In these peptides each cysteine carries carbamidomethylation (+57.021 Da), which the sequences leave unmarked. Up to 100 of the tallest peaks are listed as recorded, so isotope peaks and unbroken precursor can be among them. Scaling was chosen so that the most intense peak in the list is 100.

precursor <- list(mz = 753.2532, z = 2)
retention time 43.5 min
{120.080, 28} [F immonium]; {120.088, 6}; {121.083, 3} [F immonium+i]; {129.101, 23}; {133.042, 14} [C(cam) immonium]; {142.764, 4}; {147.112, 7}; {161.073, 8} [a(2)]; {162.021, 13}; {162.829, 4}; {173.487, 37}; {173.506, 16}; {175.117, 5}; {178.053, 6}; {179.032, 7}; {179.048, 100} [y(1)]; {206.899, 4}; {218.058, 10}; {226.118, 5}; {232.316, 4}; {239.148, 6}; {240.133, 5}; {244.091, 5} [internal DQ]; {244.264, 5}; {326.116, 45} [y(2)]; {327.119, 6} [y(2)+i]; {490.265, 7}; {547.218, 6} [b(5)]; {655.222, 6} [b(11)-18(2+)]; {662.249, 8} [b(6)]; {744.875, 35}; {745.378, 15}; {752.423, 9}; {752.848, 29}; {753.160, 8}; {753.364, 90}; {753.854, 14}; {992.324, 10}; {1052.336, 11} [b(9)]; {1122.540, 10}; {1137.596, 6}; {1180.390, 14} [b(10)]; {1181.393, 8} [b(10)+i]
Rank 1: GMKDDDCDDQFC (good)
Modified residues: only the fixed ones
Elemental formula: C57H84N16O26S3
Calculated mass: 1504.4905 Da
Intensity explained: 40%
Bonds covered: 5 of 11
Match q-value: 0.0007
Protein match: Beta-arrestin-2 (Arrb2, Q91YI4)
Order not fixed by the main ion series: G1-D5, C7-D9

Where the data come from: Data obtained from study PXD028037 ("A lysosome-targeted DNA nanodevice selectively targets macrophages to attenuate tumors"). Sample origin: Mus musculus. Protein digestion was performed with trypsin. Fragmentation by HCD; spectra measured on Orbitrap Fusion Lumos.